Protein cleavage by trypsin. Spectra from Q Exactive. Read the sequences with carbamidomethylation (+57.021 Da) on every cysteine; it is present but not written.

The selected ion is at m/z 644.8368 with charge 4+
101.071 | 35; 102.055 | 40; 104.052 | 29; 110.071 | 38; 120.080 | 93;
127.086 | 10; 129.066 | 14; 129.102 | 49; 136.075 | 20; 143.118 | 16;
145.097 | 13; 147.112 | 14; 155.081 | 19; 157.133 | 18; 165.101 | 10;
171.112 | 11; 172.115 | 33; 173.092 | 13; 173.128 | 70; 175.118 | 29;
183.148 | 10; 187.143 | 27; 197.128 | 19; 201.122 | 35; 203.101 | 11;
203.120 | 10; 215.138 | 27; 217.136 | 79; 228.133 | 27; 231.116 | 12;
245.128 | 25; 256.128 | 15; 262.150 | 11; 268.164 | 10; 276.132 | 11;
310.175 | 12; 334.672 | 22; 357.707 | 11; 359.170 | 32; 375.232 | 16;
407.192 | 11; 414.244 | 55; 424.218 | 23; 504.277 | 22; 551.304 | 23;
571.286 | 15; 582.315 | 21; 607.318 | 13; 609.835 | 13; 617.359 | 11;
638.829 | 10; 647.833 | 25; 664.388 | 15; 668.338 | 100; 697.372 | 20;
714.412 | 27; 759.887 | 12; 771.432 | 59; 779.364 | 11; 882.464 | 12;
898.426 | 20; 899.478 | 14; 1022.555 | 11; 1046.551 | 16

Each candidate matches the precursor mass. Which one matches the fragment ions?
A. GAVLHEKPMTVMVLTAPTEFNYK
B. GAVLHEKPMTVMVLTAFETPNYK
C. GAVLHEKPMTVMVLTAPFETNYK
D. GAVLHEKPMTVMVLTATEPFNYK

D

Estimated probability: 99%
Fragment annotation: y1 (147.11), y2 (310.18), y3 (424.22), y4 (571.29), y5 (668.34), y5++ (334.67), y7 (898.43), b2 (129.07), b3 (228.13), b6 (607.32), b11++ (582.32), b12++ (647.83), b13++ (697.37), y1-H2O (129.10), y3-NH3 (407.19), y6-H2O (779.36), b12-H2O++ (638.83), a2 (101.07), int(PFN) (359.17), imm E (102.06), imm M (104.05), imm H (110.07), imm F (120.08), imm Y (136.08)